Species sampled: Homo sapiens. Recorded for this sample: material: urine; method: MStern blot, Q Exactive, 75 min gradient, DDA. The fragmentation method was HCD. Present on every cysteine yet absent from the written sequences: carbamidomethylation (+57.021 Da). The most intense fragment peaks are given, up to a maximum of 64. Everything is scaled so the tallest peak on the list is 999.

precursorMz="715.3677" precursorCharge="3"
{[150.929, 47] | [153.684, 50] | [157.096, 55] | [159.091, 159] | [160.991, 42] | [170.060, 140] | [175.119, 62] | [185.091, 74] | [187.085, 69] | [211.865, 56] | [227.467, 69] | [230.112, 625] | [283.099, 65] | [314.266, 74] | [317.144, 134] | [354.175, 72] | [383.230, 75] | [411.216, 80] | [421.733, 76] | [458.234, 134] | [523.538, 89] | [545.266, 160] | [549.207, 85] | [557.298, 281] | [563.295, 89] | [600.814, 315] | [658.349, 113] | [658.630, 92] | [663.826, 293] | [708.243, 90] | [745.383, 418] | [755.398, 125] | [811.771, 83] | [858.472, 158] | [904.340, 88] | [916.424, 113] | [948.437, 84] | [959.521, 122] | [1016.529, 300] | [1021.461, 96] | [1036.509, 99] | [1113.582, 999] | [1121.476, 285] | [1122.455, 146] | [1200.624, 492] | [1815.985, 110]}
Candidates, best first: {"TTGEIVLTQ[Deamidated]SPGTLSLSPGER": "low", "TTGEIVLTQSPGTLSLSPGER at M+1": "low"}
Precursor neutral mass: 2143.081 Da
Ion assignments, assuming the first:
y11: 1113.58
y12: 1200.62
y7: 745.38
y12 2+: 600.81
y10: 1016.53
y11 2+: 557.30
y5: 545.27
y8: 858.47
y4: 458.23
y9: 959.52
y6: 658.35
b2-H2O: 185.09
y1: 175.12